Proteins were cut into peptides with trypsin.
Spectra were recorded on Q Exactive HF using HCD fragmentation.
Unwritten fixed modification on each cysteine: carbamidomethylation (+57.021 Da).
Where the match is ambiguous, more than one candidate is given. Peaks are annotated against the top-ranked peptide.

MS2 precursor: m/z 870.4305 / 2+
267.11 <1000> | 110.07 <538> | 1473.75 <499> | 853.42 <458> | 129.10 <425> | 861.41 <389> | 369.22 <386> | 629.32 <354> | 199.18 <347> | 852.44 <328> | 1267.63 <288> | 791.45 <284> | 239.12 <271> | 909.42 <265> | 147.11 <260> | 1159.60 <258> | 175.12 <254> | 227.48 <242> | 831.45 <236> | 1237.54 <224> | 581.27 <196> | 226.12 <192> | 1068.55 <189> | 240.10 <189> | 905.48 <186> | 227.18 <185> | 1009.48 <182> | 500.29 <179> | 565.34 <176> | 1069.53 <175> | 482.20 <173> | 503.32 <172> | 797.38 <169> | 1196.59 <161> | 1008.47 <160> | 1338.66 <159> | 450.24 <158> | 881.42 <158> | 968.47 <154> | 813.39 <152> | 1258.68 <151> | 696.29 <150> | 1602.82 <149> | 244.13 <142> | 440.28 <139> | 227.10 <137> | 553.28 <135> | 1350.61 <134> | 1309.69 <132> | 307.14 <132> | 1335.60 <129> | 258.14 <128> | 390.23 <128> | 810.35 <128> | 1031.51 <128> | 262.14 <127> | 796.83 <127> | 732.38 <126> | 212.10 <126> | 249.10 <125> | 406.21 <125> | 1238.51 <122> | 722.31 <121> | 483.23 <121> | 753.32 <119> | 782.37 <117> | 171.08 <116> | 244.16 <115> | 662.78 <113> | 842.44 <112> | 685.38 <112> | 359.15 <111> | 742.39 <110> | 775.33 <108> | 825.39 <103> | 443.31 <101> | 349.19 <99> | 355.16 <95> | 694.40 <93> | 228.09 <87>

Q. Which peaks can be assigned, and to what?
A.
147.11  y1
262.14  y2
390.23  y3
503.32  y4
732.38  y6
831.45  y7
1159.60  y10
1258.68  y11
1473.75  y13
1602.82  y14
267.11  b2
482.20  b4
581.27  b5
696.29  b6
810.35  b7
909.42  b8
1008.47  b9
1237.54  b11
1350.61  b12
797.38  b14++
129.10  y1-H2O
244.13  y2-H2O
249.10  b2-H2O
239.12  a2
861.41  parent-H2O++
110.07  immonium H
1009.48  b9 isotope

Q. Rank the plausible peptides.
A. HESQVDNVVNDLKDK
Reliability: almost certain

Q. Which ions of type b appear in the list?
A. b2, b4, b5, b6, b7, b8, b9, b11, b12 and b14.

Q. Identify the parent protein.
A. Receptor expression-enhancing protein 5 (REEP5, Q29RM3), residues 148 to 162.

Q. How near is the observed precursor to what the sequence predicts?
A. -1.2 ppm, based on a calculated m/z of 870.4316.